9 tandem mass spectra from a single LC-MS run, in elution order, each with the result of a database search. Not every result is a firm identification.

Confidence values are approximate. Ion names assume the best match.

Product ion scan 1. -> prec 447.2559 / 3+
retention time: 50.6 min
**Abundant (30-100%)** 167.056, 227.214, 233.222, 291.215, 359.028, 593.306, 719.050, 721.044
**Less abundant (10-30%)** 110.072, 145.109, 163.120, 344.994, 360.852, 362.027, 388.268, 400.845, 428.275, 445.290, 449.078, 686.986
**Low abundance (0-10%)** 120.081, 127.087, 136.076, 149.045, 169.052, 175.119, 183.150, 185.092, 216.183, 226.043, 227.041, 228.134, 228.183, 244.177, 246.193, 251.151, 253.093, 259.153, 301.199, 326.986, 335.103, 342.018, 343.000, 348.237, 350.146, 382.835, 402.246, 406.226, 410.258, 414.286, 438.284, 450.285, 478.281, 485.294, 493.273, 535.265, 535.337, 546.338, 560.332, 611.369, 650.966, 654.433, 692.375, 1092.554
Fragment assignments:
  291.215 y1 +K[+144.1021]
  388.268 y2 +P
  445.290 y3 +G
  546.338 y4 +T
  244.177 b1 +[+144.1021]-V
  478.281 b3 +SF
  593.306 b4 +D
  692.375 b5 +V
  216.183 a1
  450.285 a3
  120.081 imm(F)
  145.109 whole tag
Sequences that fit:
#1 [+144.1021]-VSFDVTTGPK[+144.1021] selected as M+1 (99%)

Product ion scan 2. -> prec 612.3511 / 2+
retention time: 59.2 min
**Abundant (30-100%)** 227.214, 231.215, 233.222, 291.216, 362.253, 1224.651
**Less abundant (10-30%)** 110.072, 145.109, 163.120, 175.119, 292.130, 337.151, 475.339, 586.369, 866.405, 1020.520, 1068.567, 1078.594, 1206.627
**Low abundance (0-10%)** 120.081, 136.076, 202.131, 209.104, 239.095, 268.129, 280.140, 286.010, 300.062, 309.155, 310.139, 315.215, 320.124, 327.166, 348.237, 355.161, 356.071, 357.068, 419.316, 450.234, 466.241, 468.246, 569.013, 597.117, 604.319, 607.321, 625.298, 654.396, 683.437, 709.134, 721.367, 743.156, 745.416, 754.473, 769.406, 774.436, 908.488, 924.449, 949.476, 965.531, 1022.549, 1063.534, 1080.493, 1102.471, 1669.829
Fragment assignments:
  175.119 y1 +R
  745.416 y7
  908.488 y8 +Y
  202.131 b1 +[+144.1021]-G
  315.215 b2 +I
  607.321 b4 +YE
  136.076 imm(Y)
  145.109 whole tag
Sequences that fit:
#1 [+144.1021]-GIYEVVVSGR selected as M+1 (70%)

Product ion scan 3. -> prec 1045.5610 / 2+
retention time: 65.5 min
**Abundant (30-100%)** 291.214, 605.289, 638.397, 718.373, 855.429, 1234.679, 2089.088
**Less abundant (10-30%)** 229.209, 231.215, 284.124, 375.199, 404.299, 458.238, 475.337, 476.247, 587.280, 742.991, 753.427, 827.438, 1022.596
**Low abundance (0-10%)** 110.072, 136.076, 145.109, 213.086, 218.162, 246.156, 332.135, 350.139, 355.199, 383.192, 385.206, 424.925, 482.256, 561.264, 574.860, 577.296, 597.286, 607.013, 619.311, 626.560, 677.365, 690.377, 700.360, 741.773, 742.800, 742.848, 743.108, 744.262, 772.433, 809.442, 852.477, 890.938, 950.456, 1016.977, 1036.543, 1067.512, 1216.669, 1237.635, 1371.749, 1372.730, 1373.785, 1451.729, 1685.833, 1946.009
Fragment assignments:
  291.214 y1 +K[+144.1021]
  404.299 y2 +L
  475.337 y3 +A
  638.397 y4 +Y
  753.427 y5 +D
  1022.596 y8 +AVV
  1234.679 y10 +PD
  1371.749 y11 +H
  246.156 b1 +[+144.1021]-T
  375.199 b2 +E
  476.247 b3 +T
  605.289 b4 +E
  718.373 b5 +L
  855.429 b6 +H
  1067.512 b8 +PD
  1237.635 b10 +AV
  619.311 b10²⁺
  1451.729 b12 +VD
  1685.833 b14 +YA
  1216.669 y10-H2O
  677.365 y11-H2O²⁺
  458.238 b3-H2O
  587.280 b4-H2O
  700.360 b5-H2O
  890.938 b15-H2O²⁺
  218.162 a1
  577.296 a4
  690.377 a5
  827.438 a6
  1036.543 precursor-NH3²⁺
  213.086 internal PD
  284.124 internal PDA
  383.192 internal PDAV
  385.206 internal DAVV
  597.286 internal PDAVVD
  110.072 imm(H)
  136.076 imm(Y)
  145.109 whole tag
Sequences that fit:
#1 [+144.1021]-TETELHPDAVVDYALK[+144.1021] selected as M+1 (99%)

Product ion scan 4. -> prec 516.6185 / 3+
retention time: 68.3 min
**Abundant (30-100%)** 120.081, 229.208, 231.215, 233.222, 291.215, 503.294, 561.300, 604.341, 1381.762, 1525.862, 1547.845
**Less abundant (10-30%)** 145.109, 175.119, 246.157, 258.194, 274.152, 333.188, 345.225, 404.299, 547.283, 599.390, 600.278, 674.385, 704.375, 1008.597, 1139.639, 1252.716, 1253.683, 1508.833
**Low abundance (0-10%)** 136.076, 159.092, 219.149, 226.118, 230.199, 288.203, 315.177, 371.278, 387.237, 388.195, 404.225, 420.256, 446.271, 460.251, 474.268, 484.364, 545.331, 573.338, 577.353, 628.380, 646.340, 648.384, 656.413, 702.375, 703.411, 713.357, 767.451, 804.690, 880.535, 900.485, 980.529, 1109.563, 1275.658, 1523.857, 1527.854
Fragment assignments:
  175.119 y1 +R
  288.203 y2 +I
  345.225 y3 +G
  460.251 y4 +D
  547.283 y5 +S
  258.194 b1 +[+144.1021]-I
  371.278 b2 +L
  484.364 b3 +L
  599.390 b4 +D
  656.413 b5 +G
  900.485 b7 +ED
  767.451 b6-H2O
  230.199 a1
  145.109 whole tag
Sequences that fit:
#1 [+144.1021]-ILLDGEDVSDGIR selected as M+2 (90%)

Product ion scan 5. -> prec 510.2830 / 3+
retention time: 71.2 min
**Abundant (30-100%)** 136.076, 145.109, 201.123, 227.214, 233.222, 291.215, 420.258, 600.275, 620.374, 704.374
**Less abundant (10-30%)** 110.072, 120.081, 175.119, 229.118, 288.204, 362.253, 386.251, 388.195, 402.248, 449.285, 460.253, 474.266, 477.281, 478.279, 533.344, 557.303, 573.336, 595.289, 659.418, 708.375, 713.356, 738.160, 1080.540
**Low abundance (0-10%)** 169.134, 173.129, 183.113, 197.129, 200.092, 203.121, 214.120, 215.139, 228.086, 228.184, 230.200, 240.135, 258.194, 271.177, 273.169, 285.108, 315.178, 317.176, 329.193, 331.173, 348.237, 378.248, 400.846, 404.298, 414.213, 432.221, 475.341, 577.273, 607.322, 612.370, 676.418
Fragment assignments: none
Sequences that fit: unassigned

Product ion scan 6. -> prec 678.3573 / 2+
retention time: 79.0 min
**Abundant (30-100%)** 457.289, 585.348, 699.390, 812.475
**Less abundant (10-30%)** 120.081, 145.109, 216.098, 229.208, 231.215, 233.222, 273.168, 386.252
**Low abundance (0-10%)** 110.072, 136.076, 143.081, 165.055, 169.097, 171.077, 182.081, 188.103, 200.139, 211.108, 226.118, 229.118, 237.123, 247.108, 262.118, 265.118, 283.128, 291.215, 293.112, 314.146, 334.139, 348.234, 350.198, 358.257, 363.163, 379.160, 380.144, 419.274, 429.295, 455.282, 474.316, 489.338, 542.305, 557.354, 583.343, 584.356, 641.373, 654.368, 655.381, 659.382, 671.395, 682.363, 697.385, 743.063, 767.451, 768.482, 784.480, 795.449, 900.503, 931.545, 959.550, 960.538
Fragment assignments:
  182.081 y1 +Y
  283.128 y2 +T
  273.168 b1 +[+144.1021]-Q
  386.252 b2 +I
  457.289 b3 +A
  585.348 b4 +Q
  699.390 b5 +N
  812.475 b6 +L
  959.550 b7 +F
  265.118 y2-H2O
  379.160 y3-H2O
  380.144 y3-NH3
  682.363 b5-NH3
  795.449 b6-NH3
  358.257 a2
  429.295 a3
  557.354 a4
  671.395 a5
  784.480 a6
  931.545 a7
  188.103 internal NT-CO
  216.098 internal NT
  262.118 internal FN
  314.146 internal AQN
  120.081 imm(F)
  136.076 imm(Y)
  145.109 whole tag
Sequences that fit:
#1 [+144.1021]-QIAQNLFNTY (99%)

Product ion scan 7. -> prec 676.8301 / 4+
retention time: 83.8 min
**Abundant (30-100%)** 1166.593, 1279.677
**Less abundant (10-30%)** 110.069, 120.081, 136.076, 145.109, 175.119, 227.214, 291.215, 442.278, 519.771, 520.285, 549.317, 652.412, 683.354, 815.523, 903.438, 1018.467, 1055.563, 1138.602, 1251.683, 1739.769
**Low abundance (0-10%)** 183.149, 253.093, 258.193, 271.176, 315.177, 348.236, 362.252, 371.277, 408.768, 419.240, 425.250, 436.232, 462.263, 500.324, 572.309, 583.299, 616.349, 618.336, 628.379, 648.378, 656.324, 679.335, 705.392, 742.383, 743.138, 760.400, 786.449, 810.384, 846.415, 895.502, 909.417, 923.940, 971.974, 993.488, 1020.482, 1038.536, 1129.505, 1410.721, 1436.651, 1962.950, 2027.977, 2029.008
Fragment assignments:
  175.119 y1 +R
  419.240 y3 +ML
  683.354 y5 +YT
  846.415 y6 +Y
  903.438 y7 +G
  1018.467 y8 +N[+0.9840]
  258.193 b1 +[+144.1021]-I
  371.277 b2 +I
  500.324 b3 +E
  628.379 b4 +Q
  786.449 b6 +GT
  1038.536 b8 +HD
  519.771 b8²⁺
  1166.593 b9 +Q
  1279.677 b10 +L
  1410.721 b11 +M
  271.176 y2-NH3
  1129.505 y9-NH3
  1138.602 a9
  1251.683 a10
  253.093 internal HD
  120.081 imm(F)
  136.076 imm(Y)
  145.109 whole tag
Sequences that fit:
#1 [+144.1021]-IIEQGTHDQLMFQN[+0.9840]GYYTMLR selected as M+1 (90%)

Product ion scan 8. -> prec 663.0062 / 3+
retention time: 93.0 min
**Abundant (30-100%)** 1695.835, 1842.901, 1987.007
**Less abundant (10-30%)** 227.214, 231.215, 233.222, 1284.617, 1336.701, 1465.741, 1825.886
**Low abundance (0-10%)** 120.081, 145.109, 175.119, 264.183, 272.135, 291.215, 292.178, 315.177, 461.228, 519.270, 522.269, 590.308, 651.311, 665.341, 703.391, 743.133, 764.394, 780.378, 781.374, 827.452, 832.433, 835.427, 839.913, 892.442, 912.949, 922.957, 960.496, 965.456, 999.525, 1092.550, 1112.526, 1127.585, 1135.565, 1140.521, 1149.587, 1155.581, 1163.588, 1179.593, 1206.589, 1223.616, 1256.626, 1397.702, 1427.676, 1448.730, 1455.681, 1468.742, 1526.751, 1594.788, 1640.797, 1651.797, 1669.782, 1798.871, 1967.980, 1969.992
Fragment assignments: none
Sequences that fit: no confident match

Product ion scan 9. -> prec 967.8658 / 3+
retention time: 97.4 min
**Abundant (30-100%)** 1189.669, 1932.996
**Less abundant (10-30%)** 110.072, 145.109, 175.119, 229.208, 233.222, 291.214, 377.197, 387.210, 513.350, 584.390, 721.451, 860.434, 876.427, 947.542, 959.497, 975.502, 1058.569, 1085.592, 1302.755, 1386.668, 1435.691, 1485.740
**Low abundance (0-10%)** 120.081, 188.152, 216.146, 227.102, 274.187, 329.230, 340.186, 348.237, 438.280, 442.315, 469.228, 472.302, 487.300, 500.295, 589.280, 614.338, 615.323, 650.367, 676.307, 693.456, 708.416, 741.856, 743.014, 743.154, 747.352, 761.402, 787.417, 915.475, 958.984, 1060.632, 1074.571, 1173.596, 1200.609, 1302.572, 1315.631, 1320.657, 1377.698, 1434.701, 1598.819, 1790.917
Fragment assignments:
  175.119 y1 +R
  487.300 y4 +ALQ
  650.367 y5 +Y
  787.417 y6 +H
  915.475 y7 +Q
  1085.592 y9 +GL
  1200.609 y10 +D
  1315.631 y11 +D
  1386.668 y12 +A
  1485.740 y13 +V
  1598.819 y14 +I
  216.146 b1 +[+144.1021]-A
  329.230 b2 +L
  442.315 b3 +L
  513.350 b4 +A
  584.390 b5 +A
  721.451 b6 +H
  947.542 b8 +PE
  1060.632 b9 +L
  1189.669 b10 +E
  1302.755 b11 +L
  708.416 b12²⁺ +I
  188.152 a1
  693.456 a6
  340.186 internal PEL
  469.228 internal PELE
  110.072 imm(H)
  145.109 whole tag
Sequences that fit:
#1 [+144.1021]-ALLAAHPELELIVADDGLQHYALQR selected as M+1 (99%)

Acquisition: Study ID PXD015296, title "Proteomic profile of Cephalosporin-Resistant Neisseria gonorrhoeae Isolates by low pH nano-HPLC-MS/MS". The sample originates from Neisseria gonorrhoeae. Experimental condition: material: cells; medium: GC agar; time: 20 h growth; extract: whole-cell lysate, tryptic peptides; itraq channels: reference strain ATCC 49226 (114) and three cephalosporin-resistant clinical isolates (115, 116, 117). Proteins were proteolysed with trypsin. The mass spectrometer used for acquisition was Q Exactive.